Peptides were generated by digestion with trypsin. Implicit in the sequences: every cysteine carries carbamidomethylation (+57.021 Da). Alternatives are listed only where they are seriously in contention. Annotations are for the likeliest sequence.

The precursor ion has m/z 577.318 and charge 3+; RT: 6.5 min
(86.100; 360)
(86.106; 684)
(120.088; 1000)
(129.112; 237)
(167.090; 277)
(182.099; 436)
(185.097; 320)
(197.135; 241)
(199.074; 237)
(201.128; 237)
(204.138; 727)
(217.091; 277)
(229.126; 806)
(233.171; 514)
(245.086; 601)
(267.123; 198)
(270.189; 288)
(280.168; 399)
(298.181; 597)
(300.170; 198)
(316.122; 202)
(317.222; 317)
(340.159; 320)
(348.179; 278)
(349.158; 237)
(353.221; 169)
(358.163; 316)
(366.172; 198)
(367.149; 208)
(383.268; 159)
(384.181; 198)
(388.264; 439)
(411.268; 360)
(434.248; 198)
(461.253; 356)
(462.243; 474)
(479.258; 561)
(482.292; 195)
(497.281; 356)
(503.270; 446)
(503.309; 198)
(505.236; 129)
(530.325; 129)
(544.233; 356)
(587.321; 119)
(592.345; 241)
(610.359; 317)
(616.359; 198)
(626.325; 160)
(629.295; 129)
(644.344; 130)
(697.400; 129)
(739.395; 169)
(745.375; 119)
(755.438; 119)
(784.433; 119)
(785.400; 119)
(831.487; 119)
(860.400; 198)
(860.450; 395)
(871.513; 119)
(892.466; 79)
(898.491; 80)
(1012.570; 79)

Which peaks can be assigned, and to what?
86.100 immonium L/I
182.099 b2-H2O
204.138 y2
280.168 internal-PSI-H2O
298.181 internal-PSI
300.170 y6-NH3++
317.222 y3
340.159 internal-IDE-H2O
358.163 internal-IDE
366.172 b4-H2O
367.149 b4-NH3
384.181 b4
388.264 y4
411.268 internal-PSII
479.258 b5-H2O
497.281 b5
503.270 y5
505.236 internal-FIDE
592.345 b6-H2O
610.359 b6
616.359 y6
739.395 b7-H2O
860.450 y8

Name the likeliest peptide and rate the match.
#1 QAPSIIFIDEIDAIGK (0.99)

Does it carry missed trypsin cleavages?
No missed sites.